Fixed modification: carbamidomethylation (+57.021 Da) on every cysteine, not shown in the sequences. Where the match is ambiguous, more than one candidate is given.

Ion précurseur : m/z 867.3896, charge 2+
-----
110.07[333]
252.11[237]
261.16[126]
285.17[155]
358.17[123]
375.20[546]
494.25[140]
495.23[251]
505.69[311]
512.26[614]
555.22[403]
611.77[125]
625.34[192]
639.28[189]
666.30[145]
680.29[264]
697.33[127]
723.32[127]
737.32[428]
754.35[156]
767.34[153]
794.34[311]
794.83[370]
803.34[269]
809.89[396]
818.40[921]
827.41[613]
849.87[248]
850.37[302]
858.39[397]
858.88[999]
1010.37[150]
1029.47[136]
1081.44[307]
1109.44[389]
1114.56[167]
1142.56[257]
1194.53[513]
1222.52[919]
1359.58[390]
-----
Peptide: RQGCHQY(ph)VIHNNK
Chance of being right: 0.99
Modified residues: phosphorylation on Y7 | Formula: C69H109N26O23PS | Monoisotopic mass: 1732.7617 Da | Intensity explained: 78% | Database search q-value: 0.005 | Order taken from the database: R1-Q2, G3-H5
Annotated peaks: 110.07 (imm H), 252.11 (int HN), 261.16 (y2), 285.17 (b2), 358.17 (y3-17), 375.20 (y3), 494.25 (y4-18), 495.23 (y4-17), 505.69 (b7^2), 512.26 (y4), 555.22 (b8^2), 611.77 (b9^2), 625.34 (y5), 639.28 (b5), 680.29 (b10^2), 737.32 (b11^2), 767.34 (b6), 794.34 (b12^2), 794.83 (b12^2 13C), 818.40 (prec-98^2), 858.39 (prec-18^2), 858.88 (prec-17^2), 1010.37 (b7), 1081.44 (a8), 1109.44 (b8), 1194.53 (a9), 1222.52 (b9), 1359.58 (b10)

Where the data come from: Origin (species): Homo sapiens. The sample: strain: HepG2; material: cells; genotype: ectopic expression of FLAG-tagged insulin receptor; extract: anti-FLAG immunoprecipitation of insulin receptor, on-bead trypsin digest. The digesting enzyme was trypsin. Fragmentation: HCD; instrument: Orbitrap Fusion Lumos.